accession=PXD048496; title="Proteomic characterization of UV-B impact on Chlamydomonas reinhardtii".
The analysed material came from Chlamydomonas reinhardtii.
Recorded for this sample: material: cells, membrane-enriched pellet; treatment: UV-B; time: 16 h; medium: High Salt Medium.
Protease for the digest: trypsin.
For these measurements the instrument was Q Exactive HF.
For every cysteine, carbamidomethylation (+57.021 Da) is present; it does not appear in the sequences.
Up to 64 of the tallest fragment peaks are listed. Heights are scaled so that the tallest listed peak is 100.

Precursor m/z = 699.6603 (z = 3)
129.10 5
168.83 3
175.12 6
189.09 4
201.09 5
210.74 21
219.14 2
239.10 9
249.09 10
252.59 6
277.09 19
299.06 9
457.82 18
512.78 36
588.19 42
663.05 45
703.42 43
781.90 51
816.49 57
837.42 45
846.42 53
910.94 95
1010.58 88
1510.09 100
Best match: M(+15.99)EEEASEQHGHITSVAVAR, very likely, 90%
Modified residues: oxidation on M1 | Explained intensity: 67% | Cleavages seen: 7 of 18 | From protein: Uncharacterized protein (CHLRE_08g364450v5, A8J3X9) | Position in protein: 61-79 | Observed mass: 2095.959 Da
Fragment annotation:
129.10 5 [unknown]
168.83 3 [unknown]
175.12 6 [y1]
189.09 4 [unknown]
201.09 5 [EA internal]
210.74 21 [unknown]
219.14 2 [unknown]
239.10 9 [unknown]
249.09 10 [a2]
252.59 6 [unknown]
277.09 19 [b2]
299.06 9 [unknown]
457.82 18 [unknown]
512.78 36 [unknown]
588.19 42 [b5-H2O]
663.05 45 [unknown]
703.42 43 [y7]
781.90 51 [y15++]
816.49 57 [y8]
837.42 45 [y16-H2O++]
846.42 53 [y16++]
910.94 95 [y17++]
1010.58 88 [y10]
1510.09 100 [unknown]